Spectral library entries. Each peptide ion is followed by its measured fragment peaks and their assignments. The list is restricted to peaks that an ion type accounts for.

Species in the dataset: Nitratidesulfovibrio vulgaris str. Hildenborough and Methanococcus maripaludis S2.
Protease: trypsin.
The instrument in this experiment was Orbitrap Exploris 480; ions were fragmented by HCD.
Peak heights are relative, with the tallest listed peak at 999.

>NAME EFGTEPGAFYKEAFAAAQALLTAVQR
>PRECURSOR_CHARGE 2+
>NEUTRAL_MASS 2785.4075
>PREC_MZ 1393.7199
Mass	Rel. Int.	Annotation
175.12	153	y1
226.12	53	int PGA
303.18	108	y2
373.19	72	int PGAF
402.25	99	y3
417.18	102	b4-H2O
473.29	134	y4
536.25	110	int PGAFY
546.22	116	b5-H2O
564.23	76	b5
574.33	244	y5
664.35	147	int PGAFYK
687.42	189	y6
771.33	76	b8-H2O
789.34	122	b8
800.51	133	y7
871.54	163	y8
918.40	70	b9-H2O
936.41	133	b9
999.60	188	y9
1070.64	254	y10
1099.48	79	b10
1103.59	53	y21-NH3 2+
1112.11	999	y21 2+
1141.68	284	y11
1168.11	58	y22-NH3 2+
1176.62	74	y22 2+
1212.71	300	y12
1255.67	136	y24 2+
1329.21	57	y25 2+
1329.71	108	y25 2+ 13C
1338.61	52	b12-H2O
1356.62	95	b12
1359.78	246	y13
1427.65	72	b13
1430.82	252	y14
1559.86	233	y15
1574.73	44	b14
1687.97	136	y16
1851.04	88	y17
Certainty: very high